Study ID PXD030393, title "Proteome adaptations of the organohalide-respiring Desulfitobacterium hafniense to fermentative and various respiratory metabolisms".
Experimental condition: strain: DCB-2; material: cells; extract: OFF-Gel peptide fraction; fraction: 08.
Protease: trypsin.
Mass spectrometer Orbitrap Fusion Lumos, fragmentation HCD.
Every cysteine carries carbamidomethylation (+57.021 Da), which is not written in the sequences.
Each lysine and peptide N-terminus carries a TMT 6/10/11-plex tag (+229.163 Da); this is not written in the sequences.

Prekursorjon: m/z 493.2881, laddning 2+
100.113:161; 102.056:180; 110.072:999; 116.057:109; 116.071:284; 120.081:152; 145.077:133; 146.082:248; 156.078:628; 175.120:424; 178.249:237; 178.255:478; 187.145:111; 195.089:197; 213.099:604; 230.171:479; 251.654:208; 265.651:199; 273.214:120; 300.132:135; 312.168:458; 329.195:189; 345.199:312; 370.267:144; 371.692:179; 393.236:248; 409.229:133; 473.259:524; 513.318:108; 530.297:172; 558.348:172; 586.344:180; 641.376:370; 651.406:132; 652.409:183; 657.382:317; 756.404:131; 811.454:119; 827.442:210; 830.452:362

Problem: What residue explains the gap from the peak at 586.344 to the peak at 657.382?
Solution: The interval measures 71.038 and matches alanine (A), residue mass 71.037.

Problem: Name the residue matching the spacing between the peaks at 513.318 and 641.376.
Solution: That is a gap of 128.058, so it matches glutamine (Q) (residue mass 128.059).

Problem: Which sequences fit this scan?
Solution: DQIAPGR [very likely, 95%]

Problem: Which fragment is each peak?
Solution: y1+ 175.12 | y3+ 329.20 | y5+ 513.32 | y6+ 641.38 | b1+ 345.20 | b2+ 473.26 | b3+ 586.34 | b4+ 657.38 | b6+ 811.45 | y3-NH3+ 312.17 | a3+ 558.35 | tag ion 230.17

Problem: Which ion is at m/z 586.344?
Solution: The signal at m/z 586.344 corresponds to b3+, namely the first 3 residues (DQI), charge 1+.

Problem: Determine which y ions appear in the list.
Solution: y1, y3, y5 and y6.

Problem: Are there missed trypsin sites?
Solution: None present.

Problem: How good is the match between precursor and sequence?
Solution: Taking 493.2850 as the calculated m/z, the error equals +6.2 ppm.